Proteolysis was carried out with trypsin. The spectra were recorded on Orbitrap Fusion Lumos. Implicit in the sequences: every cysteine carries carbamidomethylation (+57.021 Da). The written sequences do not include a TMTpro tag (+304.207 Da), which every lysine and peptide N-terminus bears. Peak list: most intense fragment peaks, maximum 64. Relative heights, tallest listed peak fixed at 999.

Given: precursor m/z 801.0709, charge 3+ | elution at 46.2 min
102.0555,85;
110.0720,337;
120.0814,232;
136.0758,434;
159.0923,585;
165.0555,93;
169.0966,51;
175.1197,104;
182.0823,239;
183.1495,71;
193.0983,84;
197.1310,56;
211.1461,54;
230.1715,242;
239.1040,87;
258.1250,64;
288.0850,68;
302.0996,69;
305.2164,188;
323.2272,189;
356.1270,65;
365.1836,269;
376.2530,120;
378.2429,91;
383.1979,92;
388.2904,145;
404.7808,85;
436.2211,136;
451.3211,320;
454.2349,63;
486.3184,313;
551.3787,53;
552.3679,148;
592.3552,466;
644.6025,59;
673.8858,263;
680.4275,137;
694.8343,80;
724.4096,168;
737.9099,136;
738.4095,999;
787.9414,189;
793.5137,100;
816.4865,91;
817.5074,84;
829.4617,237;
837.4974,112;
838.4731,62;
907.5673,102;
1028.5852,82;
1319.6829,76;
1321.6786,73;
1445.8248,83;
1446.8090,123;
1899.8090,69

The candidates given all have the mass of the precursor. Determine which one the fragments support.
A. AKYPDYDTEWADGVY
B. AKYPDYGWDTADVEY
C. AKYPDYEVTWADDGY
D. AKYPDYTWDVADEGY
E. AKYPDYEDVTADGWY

(C)

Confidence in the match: 0.99
Assigned peaks: imm(E) (102.0555), imm(Y) (136.0758), imm(W) (159.0923), y1 (182.0823), y2 (239.1040), internal WA (258.1250), internal DDG (288.0850), internal ADD (302.0996), cleaved tag (305.2164), b1 (376.2530), b2++ (404.7808), b3++ (486.3184), b5++ (592.3552), b6++ (673.8858), b7++ (738.4095), b8++ (787.9414), b9-H2O++ (829.4617), b9++ (838.4731)